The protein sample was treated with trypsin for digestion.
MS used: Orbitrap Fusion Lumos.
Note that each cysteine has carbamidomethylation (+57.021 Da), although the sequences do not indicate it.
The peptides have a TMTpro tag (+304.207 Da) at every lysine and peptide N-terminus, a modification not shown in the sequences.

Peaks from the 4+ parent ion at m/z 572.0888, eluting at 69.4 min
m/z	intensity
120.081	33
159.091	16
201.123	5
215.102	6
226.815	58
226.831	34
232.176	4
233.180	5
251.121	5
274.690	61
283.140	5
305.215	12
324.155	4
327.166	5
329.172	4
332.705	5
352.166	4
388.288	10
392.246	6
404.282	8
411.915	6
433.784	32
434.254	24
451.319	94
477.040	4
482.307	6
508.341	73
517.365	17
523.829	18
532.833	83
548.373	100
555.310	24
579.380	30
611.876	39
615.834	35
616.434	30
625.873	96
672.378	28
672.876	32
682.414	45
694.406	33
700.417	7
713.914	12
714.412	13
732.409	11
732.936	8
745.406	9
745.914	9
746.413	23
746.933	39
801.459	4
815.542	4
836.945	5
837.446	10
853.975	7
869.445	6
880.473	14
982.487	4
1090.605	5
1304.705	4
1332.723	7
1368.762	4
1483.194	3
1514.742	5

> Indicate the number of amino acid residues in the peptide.
Number of residues: 12.

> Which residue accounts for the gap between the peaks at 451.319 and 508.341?
The residue mass of glycine (G) is 57.021, which matches the gap of 57.022.

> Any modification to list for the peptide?
No modifications to list.

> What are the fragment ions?
451.319 y1 +K; 508.341 y2 +G; 579.380 y3 +A; 694.406 y4 +D; 434.254 b1 +E; 433.784 b2^2 +K; 482.307 b3^2 +P; 532.833 b4^2 +T; 625.873 b5^2 +W; 682.414 b6^2 +L; 746.933 b7^2 +E; 853.975 b9^2 +VD; 1304.705 y9-H2O; 523.829 b4-H2O^2; 215.102 internal VD; 159.091 imm W; 305.215 tag ion

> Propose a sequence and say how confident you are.
1. EKPTWLEVDAGK (99%)

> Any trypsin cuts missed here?
No missed cleavages.

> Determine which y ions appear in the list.
y1, y2, y3 and y4.

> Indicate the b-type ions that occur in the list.
b1, b2, b3, b4, b5, b6, b7 and b9.